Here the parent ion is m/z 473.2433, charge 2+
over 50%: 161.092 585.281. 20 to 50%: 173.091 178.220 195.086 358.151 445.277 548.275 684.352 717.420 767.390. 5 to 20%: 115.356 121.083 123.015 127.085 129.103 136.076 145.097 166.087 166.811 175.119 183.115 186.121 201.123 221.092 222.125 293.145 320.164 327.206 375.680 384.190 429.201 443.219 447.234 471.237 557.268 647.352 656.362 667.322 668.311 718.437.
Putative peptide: GHYLNVTAA
How sure: 99%
Elemental formula: C42H64N12O13; Theoretical neutral mass: 944.4716 Da; Precursor mass error: +0.5 ppm; Cleavages seen: 6 of 8; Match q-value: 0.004
Assignments:
136.076 → imm(Y)
145.097 → internal-TA-CO
161.092 → y2
173.091 → internal-TA
183.115 → internal-VT-H2O
195.086 → b2
201.123 → internal-VT
293.145 → b5 2+
327.206 → internal-LNV
358.151 → b3
384.190 → b7-H2O 2+
471.237 → b4
585.281 → b5
667.322 → b6-NH3
684.352 → b6
767.390 → b7-H2O

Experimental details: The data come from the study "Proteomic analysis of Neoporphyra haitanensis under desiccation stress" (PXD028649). The analysed material came from Pyropia haitanensis. Conditions of this sample: material: thalli; treatment: desiccation to 5% relative water content. Digestion protease: trypsin. Precursors were fragmented using HCD; instrument: Orbitrap Fusion Lumos.